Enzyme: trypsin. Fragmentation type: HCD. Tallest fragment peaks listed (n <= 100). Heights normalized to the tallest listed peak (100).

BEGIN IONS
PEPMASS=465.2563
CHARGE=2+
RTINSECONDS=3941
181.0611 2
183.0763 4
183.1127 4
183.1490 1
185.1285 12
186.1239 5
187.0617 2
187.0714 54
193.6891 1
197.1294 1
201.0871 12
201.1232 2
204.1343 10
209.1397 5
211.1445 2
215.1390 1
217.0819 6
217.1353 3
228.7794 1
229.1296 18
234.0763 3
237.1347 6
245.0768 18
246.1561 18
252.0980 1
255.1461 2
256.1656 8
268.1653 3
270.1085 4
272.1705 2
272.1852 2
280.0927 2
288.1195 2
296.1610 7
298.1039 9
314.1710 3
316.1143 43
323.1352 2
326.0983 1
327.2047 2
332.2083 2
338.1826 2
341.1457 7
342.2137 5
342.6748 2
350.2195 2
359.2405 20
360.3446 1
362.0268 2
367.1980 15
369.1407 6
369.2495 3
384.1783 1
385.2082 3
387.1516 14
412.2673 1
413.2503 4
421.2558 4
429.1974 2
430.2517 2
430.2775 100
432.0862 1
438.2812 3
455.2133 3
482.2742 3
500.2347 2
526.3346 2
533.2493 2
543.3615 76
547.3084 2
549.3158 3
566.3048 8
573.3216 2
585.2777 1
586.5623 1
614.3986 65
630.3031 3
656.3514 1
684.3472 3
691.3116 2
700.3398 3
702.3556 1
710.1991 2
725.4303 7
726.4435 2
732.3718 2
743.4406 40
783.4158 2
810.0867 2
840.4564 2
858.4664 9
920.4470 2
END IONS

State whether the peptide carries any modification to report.
No.

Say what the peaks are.
246.1561 = y2, 359.2405 = y3, 430.2775 = y4, 543.3615 = y5, 272.1852 = y5++, 614.3986 = y6, 743.4406 = y7, 858.4664 = y8, 187.0714 = b2, 316.1143 = b3, 387.1516 = b4, 500.2347 = b5, 229.1296 = y2-NH3, 342.2137 = y3-NH3, 412.2673 = y4-H2O, 413.2503 = y4-NH3, 526.3346 = y5-NH3, 725.4303 = y7-H2O, 840.4564 = y8-H2O, 298.1039 = b3-H2O, 369.1407 = b4-H2O, 288.1195 = a3, 183.0763 = int EA-H2O, 185.1285 = int AI, 201.0871 = int EA, 217.0819 = int DE-CO, 245.0768 = int DE, 256.1656 = int AIA, 296.1610 = int EAI-H2O, 314.1710 = int EAI, 369.2495 = int AIAI, 385.2082 = int EAIA, 429.1974 = int DEAI

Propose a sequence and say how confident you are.
ADEAIAIAR
Estimated probability: 99%